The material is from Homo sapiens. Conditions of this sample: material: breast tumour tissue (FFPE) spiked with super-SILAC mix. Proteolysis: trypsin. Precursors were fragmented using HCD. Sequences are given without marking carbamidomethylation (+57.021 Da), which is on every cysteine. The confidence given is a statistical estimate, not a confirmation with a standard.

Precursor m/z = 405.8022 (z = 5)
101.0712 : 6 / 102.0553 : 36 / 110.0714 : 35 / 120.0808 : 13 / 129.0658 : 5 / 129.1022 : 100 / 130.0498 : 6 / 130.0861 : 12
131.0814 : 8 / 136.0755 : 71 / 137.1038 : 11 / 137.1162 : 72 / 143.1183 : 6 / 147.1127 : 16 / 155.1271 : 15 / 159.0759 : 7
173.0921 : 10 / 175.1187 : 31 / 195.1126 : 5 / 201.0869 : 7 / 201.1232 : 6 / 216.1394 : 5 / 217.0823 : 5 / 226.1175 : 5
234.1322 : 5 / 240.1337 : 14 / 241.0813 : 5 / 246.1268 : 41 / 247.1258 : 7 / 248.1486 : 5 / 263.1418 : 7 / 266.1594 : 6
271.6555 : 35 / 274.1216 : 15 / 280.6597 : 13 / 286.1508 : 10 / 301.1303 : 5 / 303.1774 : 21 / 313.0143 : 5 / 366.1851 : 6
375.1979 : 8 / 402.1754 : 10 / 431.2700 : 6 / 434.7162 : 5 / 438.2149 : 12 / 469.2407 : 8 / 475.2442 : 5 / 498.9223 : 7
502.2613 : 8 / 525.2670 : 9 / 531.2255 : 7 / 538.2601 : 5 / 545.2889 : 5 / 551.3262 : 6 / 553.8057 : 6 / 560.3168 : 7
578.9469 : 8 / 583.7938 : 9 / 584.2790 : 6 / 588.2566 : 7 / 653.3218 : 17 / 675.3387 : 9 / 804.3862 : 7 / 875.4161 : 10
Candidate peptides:
#1 (carb)-MVQEAEKYKAEDEKQR [99%]
Modified residues: carbamylation on the N-terminus | Calculated mass: 2023.9633 Da | Precursor mass error: +5.6 ppm | Explained intensity: 43% | Cleavages seen: 13 of 15 | Precursor neutral mass: 2023.975 Da | Residues whose order the peaks leave open: M1-V2, E6-K7
Ion assignments:
| m/z | ion |
|---|---|
| 175.1187 | y1 |
| 303.1774 | y2 |
| 431.2700 | y3 |
| 216.1394 | y3++ |
| 560.3168 | y4 |
| 280.6597 | y4++ |
| 675.3387 | y5 |
| 804.3862 | y6 |
| 875.4161 | y7 |
| 438.2149 | y7++ |
| 502.2613 | y8++ |
| 583.7938 | y9++ |
| 475.2442 | y11+++ |
| 498.9223 | y12+++ |
| 274.1216 | b2 |
| 402.1754 | b3 |
| 531.2255 | b4 |
| 286.1508 | y2-NH3 |
| 271.6555 | y4-H2O++ |
| 246.1268 | a2 |
| 101.0712 | imm(Q) |
| 102.0553 | imm(E) |
| 136.0755 | imm(Y) |